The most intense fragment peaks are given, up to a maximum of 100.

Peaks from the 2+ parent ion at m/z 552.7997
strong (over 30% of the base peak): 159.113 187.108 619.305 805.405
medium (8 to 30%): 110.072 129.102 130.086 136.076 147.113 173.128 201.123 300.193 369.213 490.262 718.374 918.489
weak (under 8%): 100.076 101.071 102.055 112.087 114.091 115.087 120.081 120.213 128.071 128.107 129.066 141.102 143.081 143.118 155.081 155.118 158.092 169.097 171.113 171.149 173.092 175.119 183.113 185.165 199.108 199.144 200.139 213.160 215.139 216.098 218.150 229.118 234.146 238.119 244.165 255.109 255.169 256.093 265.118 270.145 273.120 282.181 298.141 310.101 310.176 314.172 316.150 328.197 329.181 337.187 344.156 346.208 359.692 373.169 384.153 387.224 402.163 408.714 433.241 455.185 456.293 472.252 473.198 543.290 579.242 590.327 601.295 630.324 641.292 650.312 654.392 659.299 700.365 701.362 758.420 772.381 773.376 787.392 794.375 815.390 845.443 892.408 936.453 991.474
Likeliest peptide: SVISVEGSQAK
Estimated probability: 0.99
PTMs: none; Molecular formula: C46H81N13O18; Theoretical neutral mass: 1103.5823 Da; Intensity explained: 71%; Backbone bonds with an ion: 9 of 10; Species: Drosophila melanogaster; Cleavage: one end was not made by the enzyme
Explained peaks: 147.113 -> y1 | 218.150 -> y2 | 346.208 -> y3 | 433.241 -> y4 | 490.262 -> y5 | 619.305 -> y6 | 718.374 -> y7 | 359.692 -> y7++ | 805.405 -> y8 | 918.489 -> y9 | 187.108 -> b2 | 300.193 -> b3 | 387.224 -> b4 | 129.102 -> y1-H2O | 130.086 -> y1-NH3 | 200.139 -> y2-H2O | 201.123 -> y2-NH3 | 328.197 -> y3-H2O | 329.181 -> y3-NH3 | 472.252 -> y5-H2O | 601.295 -> y6-H2O | 700.365 -> y7-H2O | 787.392 -> y8-H2O | 169.097 -> b2-H2O | 282.181 -> b3-H2O | 369.213 -> b4-H2O | 159.113 -> a2 | 185.165 -> VI-CO internal | 213.160 -> VI internal | 216.098 -> SQ internal | 229.118 -> VE internal | 255.109 -> GSQ-H2O internal | 273.120 -> GSQ internal | 298.141 -> SVE-H2O internal | 316.150 -> SVE internal | 344.156 -> GSQA internal | 373.169 -> SVEG internal | 402.163 -> EGSQ internal | 101.071 -> imm Q | 102.055 -> imm E

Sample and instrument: Sampled organism(s): Drosophila melanogaster. Cleaved with trypsin. Acquisition details: instrument Q Exactive, fragmentation HCD.